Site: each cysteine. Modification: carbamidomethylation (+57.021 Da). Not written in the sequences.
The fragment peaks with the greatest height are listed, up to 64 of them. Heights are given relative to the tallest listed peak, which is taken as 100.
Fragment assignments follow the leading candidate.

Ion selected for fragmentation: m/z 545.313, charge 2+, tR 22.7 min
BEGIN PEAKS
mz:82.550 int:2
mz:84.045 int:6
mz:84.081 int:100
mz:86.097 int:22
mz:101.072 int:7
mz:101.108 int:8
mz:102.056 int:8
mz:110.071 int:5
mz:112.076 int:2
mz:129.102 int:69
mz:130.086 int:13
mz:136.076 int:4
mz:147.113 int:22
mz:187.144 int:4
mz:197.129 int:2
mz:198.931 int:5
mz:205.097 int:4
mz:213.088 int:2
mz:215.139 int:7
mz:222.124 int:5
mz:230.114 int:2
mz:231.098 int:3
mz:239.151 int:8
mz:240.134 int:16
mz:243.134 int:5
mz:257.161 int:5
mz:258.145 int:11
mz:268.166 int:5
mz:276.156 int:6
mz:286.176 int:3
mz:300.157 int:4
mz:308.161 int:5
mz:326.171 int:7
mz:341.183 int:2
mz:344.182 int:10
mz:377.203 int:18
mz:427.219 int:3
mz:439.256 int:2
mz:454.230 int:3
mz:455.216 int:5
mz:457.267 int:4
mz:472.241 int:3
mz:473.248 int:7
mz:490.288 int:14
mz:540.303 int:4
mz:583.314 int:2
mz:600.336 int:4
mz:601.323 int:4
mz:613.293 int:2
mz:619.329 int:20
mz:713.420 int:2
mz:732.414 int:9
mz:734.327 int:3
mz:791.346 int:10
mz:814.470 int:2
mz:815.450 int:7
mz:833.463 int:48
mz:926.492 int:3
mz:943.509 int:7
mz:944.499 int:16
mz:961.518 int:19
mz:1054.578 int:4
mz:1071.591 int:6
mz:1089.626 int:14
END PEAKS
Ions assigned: y1 (147.113) | y2 (276.156) | y3 (377.203) | y4 (490.288) | y5 (619.329) | y6 (732.414) | y7 (833.463) | y8 (961.518) | b2 (257.161) | b5 (600.336) | b6 (713.420) | b7 (814.470) | b8 (943.509) | y1-H2O (129.102) | y1-NH3 (130.086) | y2-H2O (258.145) | y5-H2O (601.323) | y7-H2O (815.450) | y8-NH3 (944.499) | b2-H2O (239.151) | b2-NH3 (240.134) | b3-NH3 (341.183) | b5-NH3 (583.314) | b8-NH3 (926.492) | a1 (101.108) | internal TI-CO (187.144) | internal TI-H2O (197.129) | internal TE-H2O (213.088) | internal TI (215.139) | internal QT (230.114) | internal TE (231.098) | internal IE (243.134) | internal TIE-H2O (326.171) | internal TIE (344.182) | internal TIEL (457.267) | internal QTIE (472.241) | E-H2O immonium (84.045) | K-NH3 immonium (84.081) | L/I immonium (86.097) | Q immonium (101.072) | E immonium (102.056)
Proposed sequence: KQTIELTEK - high
PTMs: none
Calculated mass: 1088.6077 Da
Cleavages seen: 8 of 8
Residues the ladder does not order: none

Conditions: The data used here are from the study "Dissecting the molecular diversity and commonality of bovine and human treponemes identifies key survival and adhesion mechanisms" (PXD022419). The sample: organism: Treponema phagedenis; material: cell pellet. Digestion was done with trypsin. Instrument of acquisition: Q Exactive.